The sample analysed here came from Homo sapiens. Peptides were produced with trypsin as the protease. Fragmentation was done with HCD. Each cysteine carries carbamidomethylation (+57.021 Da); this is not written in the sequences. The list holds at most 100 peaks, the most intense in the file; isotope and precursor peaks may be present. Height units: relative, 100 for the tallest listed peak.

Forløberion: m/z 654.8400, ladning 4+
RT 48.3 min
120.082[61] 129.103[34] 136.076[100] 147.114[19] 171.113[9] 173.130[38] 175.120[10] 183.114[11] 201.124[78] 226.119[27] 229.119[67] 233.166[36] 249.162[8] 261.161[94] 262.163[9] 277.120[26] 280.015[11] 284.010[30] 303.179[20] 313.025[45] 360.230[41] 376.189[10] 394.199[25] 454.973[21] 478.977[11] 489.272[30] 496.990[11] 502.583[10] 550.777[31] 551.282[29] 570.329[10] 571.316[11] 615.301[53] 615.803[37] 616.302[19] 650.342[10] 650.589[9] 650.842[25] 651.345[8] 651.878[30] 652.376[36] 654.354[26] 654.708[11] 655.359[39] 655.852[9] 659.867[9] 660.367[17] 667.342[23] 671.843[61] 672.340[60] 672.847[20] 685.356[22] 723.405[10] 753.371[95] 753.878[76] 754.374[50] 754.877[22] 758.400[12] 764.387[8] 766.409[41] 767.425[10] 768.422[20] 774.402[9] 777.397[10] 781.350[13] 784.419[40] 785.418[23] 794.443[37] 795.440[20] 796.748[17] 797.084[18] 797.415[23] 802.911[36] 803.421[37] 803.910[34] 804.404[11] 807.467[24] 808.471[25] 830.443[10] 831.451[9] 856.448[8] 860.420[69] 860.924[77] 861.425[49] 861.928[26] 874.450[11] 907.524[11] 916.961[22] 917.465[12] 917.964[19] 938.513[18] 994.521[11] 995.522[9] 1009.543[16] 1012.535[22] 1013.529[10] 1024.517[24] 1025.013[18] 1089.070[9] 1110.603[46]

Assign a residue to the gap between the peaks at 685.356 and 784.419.
Observed difference: 99.063. Matching residue: valine (V). Residue mass: 99.068.

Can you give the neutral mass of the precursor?
The m/z less the proton mass (1.00728), all multiplied by 4, is 2615.331 Da.

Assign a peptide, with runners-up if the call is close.
EVVNKDVLDVYIEHRLMMEQR (high)

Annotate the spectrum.
136.08 → imm(Y)
175.12 → y1
201.12 → a2
229.12 → b2
303.18 → y2
502.58 → y11³⁺
550.78 → y8²⁺
551.28 → y8²⁺ isotope
570.33 → b5
615.30 → y9²⁺
615.80 → y9²⁺ isotope
616.30 → y9²⁺ 2nd isotope
650.34 → precursor-H2O⁴⁺
650.59 → precursor-NH3⁴⁺
650.84 → precursor-NH3⁴⁺ isotope
667.34 → b6-H2O
671.84 → y10²⁺
672.34 → y10²⁺ isotope
672.85 → y10²⁺ 2nd isotope
685.36 → b6
753.37 → y11²⁺
753.88 → y11²⁺ isotope
754.37 → y11²⁺ 2nd isotope
754.88 → y11²⁺ 3rd isotope
766.41 → b7-H2O
784.42 → b7
785.42 → b7 isotope
796.75 → y19³⁺
797.08 → y19³⁺ isotope
797.42 → y19³⁺ 2nd isotope
802.91 → y12²⁺
860.42 → y13²⁺
860.92 → y13²⁺ isotope
861.43 → y13²⁺ 2nd isotope
861.93 → y13²⁺ 3rd isotope
916.96 → y14²⁺
917.47 → y14²⁺ isotope
917.96 → y14²⁺ 2nd isotope
994.52 → b9-H2O
995.52 → b9-H2O isotope
1012.54 → b9
1013.53 → b9 isotope

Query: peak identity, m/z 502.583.
The signal at m/z 502.583 is annotated y11³⁺: the last 11 residues (YIEHRLMMEQR), charge 3+.

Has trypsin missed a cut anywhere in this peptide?
Missed after K5 and R15; count 2.

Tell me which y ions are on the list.
y1, y2, y8, y9, y10, y11, y12, y13, y14 and y19.

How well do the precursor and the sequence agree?
Using the theoretical m/z of 654.8373, one obtains an error of +4.2 ppm.